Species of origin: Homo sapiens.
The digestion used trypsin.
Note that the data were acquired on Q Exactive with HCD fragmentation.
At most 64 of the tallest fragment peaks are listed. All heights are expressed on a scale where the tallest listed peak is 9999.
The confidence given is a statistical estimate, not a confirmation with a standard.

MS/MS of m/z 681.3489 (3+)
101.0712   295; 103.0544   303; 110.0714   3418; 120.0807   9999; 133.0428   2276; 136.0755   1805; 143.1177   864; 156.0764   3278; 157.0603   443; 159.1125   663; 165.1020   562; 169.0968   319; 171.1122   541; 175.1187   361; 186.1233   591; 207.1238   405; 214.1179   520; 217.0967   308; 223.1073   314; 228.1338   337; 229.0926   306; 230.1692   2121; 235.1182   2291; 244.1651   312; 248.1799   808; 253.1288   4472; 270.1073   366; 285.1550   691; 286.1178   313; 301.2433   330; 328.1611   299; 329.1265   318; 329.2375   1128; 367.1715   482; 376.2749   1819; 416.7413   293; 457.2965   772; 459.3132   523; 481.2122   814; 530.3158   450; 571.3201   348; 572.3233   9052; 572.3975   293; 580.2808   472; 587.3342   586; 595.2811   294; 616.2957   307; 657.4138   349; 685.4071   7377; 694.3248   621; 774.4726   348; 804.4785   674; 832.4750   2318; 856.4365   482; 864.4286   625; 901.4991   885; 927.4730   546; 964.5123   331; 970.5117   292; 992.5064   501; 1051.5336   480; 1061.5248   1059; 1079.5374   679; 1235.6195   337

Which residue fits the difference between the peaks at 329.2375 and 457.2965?
The interval measures 128.0590 and matches glutamine (Q), residue mass 128.0586.

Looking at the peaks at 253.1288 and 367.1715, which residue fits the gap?
The observed gap, 114.0427, agrees with the residue mass of asparagine (N), 114.0429.

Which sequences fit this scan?
(tmt)-VQDLFC(cam)SVGLNVNNPH, very high

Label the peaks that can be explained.
mz,ion
101.0712,immonium Q
110.0714,immonium H
120.0807,immonium F
133.0428,immonium C(cam)
143.1177,internal GL-28
156.0764,y1
171.1122,internal GL
186.1233,internal NV-28
214.1179,internal NV
228.1338,internal LN
229.0926,internal NN
230.1692,cleaved tag
235.1182,y2-18
253.1288,y2
285.1550,internal GLN
301.2433,a1
328.1611,internal NVN
329.2375,b1
367.1715,y3
457.2965,b2
481.2122,y4
572.3233,b3
580.2808,y5
657.4138,a4
685.4071,b4
694.3248,y6
804.4785,a5
832.4750,b5
864.4286,y8
964.5123,a6
992.5064,b6
1061.5248,b7-18
1079.5374,b7
1235.6195,b9